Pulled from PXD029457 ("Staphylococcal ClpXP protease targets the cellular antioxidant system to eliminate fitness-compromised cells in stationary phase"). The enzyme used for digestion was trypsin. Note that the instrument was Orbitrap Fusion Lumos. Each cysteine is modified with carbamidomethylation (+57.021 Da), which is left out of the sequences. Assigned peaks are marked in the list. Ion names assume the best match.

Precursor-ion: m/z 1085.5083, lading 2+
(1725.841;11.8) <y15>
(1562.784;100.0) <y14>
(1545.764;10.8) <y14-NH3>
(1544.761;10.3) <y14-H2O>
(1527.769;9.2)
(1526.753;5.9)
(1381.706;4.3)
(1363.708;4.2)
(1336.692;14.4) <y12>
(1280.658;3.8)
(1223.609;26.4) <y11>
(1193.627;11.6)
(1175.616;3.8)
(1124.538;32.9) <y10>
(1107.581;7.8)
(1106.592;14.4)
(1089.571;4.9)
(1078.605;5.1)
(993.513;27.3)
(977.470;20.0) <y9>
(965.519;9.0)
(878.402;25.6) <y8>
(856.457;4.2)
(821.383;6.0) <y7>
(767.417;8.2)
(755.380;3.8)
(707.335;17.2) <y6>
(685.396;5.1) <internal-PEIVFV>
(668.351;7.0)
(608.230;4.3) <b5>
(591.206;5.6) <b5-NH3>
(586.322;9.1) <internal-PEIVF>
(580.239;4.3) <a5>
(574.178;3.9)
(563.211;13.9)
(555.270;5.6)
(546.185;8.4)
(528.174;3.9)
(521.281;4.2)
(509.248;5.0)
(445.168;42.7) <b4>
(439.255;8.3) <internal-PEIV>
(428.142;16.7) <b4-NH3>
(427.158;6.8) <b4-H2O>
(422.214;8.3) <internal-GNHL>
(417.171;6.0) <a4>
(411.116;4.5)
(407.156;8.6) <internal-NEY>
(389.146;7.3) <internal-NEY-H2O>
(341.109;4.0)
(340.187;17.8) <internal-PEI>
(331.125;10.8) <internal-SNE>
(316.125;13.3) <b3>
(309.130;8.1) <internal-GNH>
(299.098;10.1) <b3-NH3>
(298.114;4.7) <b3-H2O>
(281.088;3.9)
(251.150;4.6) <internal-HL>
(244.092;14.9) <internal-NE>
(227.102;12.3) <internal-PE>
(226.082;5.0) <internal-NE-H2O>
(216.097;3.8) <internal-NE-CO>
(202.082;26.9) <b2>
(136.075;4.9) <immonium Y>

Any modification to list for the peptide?
None to report.

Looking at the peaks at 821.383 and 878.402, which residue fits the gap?
Subtraction gives 57.019, which matches the residue mass of glycine (G) (57.021).

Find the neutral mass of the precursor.
2169.002 Da, obtained as 2 × (m/z − 1.00728).

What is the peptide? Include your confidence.
NSNEYPEIVFVGNHLSSTY (prob. 0.99)

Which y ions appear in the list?
y6, y7, y8, y9, y10, y11, y12, y14 and y15.

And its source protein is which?
Glucose-6-phosphate isomerase (pgi, P64194), residues 101 to 119.

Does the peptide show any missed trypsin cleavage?
No, none.